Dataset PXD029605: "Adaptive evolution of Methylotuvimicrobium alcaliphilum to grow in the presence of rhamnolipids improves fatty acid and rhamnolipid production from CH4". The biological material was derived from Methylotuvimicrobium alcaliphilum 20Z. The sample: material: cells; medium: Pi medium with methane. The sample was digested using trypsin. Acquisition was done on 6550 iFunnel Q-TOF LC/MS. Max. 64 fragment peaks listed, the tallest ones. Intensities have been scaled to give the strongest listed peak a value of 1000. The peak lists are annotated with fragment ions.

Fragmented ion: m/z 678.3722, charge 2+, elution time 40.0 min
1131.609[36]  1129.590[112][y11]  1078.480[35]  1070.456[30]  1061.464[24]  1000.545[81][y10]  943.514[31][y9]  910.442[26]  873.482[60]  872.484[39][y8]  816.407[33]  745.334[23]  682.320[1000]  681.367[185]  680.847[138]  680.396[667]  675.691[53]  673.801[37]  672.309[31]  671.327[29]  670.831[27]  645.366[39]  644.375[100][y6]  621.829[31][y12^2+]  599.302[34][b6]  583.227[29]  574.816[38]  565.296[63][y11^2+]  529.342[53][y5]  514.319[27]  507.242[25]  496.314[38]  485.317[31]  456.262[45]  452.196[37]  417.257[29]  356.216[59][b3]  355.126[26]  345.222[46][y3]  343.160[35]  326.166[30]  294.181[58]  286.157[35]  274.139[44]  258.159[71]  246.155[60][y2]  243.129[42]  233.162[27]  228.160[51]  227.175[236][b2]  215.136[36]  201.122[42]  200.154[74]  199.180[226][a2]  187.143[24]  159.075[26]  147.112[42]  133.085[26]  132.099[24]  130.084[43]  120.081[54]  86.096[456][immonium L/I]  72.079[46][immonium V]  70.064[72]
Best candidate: LLEGADLDLAVAR (90%)
Calculated monoisotopic mass: 1354.7456 Da | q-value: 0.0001 | Organism: Methylotuvimicrobium alcaliphilum | Neutral mass: 1354.730 Da | Order not fixed by the main ion series: L9-A10, A12-R13